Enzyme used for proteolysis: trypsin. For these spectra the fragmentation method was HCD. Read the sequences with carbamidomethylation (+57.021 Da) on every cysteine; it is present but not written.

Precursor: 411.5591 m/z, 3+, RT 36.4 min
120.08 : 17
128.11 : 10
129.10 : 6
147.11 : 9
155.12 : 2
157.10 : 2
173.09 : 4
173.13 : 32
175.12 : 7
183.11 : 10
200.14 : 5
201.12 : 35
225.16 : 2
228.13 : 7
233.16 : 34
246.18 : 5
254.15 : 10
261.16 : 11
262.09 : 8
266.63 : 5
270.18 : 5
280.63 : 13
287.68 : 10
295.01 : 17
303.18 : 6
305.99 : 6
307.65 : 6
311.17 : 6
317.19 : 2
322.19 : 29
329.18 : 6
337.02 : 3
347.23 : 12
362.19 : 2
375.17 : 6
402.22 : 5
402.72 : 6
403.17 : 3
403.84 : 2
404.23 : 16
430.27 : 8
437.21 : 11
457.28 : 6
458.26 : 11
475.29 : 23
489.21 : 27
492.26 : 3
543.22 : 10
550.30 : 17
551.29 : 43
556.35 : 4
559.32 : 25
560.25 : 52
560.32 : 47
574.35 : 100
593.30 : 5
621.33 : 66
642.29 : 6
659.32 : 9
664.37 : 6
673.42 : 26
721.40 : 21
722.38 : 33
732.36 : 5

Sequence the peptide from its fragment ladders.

The neutral mass is 1231.655 Da for the 3+ precursor at m/z 411.5591.

Series: y; read from: C-terminus; start: water plus a proton (19.018):
y1 147.11: +128.09 = K
y2 246.18: +99.07 = V
y3 347.23: +101.05 = T
y4 475.29: +128.06 = Q
y5 574.35: +99.06 = V
y6 673.42: +99.07 = V
Gap from the last y ion to MH+: 559.24 = a stretch that the mass alone does not identify

b ions in order from the N-terminus, measured from a proton (1.007):
b2 228.13: +227.12 = perhaps A + R, or L/I + N, or Q + V (order unknown)
b3 375.17: +147.04 = M(+15.99)
b4 489.21: +114.04 = N
b5 560.25: +71.04 = A
b6 659.32: +99.07 = V

Reading, N- to C-terminus: <227.12>M[+15.9949]NAVVQTVK (unresolved stretches are given as masses).

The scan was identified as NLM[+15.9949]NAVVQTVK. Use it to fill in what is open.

The gap of 227.12 is NL, calculated 227.127.
Whole peptide: calculated 1231.659 Da, measured 1231.655.

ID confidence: 99%
Labelled peaks:
y1-H2O 129.10
y1 147.11
a2 200.14
b2 228.13
y2 246.18
AVV internal 270.18
y5 2+ 287.68
b3-CH4SO 311.17
VQT internal 329.18
y3 347.23
b3 375.17
y4-H2O 457.28
y4-NH3 458.26
y4 475.29
b4 489.21
b5-NH3 543.22
y5-H2O 556.35
b5 560.25
y5 574.35
b6-NH3 642.29
b6 659.32
y6 673.42